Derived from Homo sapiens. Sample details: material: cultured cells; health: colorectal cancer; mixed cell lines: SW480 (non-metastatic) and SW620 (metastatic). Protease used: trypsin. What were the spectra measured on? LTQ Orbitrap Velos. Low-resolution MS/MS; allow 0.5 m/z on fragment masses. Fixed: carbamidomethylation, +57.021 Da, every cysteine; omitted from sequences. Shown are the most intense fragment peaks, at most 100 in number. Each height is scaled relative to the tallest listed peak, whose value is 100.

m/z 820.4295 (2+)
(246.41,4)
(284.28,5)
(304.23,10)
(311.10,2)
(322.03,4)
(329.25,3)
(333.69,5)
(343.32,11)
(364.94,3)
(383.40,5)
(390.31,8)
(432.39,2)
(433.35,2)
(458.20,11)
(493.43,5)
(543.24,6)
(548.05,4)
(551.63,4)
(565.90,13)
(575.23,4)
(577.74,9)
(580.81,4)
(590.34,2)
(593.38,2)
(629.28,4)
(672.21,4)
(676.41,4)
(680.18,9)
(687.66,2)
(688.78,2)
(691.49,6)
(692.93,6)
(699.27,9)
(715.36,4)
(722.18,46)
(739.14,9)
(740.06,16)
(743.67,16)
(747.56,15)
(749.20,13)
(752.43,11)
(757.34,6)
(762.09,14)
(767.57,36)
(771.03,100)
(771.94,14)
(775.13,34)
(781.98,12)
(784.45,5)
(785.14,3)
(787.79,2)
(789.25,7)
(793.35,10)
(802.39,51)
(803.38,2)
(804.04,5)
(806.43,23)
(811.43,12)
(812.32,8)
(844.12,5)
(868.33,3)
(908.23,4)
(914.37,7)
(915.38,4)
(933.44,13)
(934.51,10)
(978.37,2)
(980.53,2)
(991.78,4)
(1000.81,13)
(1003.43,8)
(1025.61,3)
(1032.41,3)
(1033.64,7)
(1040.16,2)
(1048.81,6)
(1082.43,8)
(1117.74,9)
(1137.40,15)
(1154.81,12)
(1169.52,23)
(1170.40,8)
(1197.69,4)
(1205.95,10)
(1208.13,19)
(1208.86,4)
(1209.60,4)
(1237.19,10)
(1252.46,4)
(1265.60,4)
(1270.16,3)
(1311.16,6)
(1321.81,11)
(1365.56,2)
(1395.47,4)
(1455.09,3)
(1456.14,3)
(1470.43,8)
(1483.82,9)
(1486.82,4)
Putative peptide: AGIKTHVEKEDGEAR
P(correct): 0.90
Other contenders: none close
PTMs: none
Formula: C68H114N22O25
Theoretical neutral mass: 1638.8325 Da
Cleavages seen: 6 of 14
Observed mass: 1638.844 Da
Interpreted peaks:
432.39 y4
676.41 y6
933.44 y8
1032.41 y9
1169.52 y10
1265.60 b12
458.20 y8-H2O 2+
747.56 y13-H2O 2+
590.34 b6-H2O
811.43 precursor-H2O 2+
934.51 y8 isotope
1170.40 y10 isotope